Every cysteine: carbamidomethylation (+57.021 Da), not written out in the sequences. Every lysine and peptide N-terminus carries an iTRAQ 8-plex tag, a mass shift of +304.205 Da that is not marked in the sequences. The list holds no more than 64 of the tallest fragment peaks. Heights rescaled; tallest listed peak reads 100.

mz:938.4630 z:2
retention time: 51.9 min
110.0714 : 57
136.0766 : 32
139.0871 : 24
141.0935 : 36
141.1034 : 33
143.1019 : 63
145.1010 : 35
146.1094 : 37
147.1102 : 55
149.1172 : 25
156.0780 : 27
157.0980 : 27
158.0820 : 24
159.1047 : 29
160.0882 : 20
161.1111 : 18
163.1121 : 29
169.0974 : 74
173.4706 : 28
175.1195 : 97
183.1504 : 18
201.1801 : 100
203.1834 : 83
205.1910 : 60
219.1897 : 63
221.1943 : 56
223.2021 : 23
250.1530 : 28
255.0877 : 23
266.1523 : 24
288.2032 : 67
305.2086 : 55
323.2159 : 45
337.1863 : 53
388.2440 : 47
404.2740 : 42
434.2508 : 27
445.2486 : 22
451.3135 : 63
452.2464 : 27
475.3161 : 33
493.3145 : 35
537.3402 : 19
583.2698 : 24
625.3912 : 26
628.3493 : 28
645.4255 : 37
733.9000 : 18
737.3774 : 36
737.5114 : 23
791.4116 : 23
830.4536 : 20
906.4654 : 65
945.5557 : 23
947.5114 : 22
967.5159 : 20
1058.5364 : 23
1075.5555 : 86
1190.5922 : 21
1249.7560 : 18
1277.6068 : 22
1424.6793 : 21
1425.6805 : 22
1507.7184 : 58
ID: M(ox)FSN(deam)QGVCTLEIR
Probability correct: 98%
Modifications: oxidation on M1 and deamidation on N4; Elemental formula: C72[13C]7H130N21[15N]O26S2; Monoisotopic mass: 1874.9173 Da; Precursor error: -3.1 ppm; Matched intensity: 22%; Backbone bonds with an ion: 8 of 12; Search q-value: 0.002; Order not fixed by the main ion series: G6-V7, C8-E11
Fragment matches: y1 (175.12), y2 (288.20), b1 (452.25), b4-CH4SO (737.38), y6 (791.41), precursor-CH4SO++ (906.47), y8 (947.51), y9-NH3 (1058.54), y9 (1075.56), y10 (1190.59), y11 (1277.61), y12 (1424.68), y12 iso1 (1425.68)

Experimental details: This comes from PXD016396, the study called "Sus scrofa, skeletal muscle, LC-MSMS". The sample was obtained from Sus scrofa domesticus. Sample conditions: run type: fraction series; strain: Duroc x Landrace x Large White crossbred; material: longissimus dorsi skeletal muscle; multiplexed diets: control (1.31% lysine), lysine deficiency (0.83% lysine), lysine rescue, pooled reference; fraction: 14. enzyme=trypsin. The peptide ions were fragmented by HCD; the mass spectrometer was Orbitrap Fusion.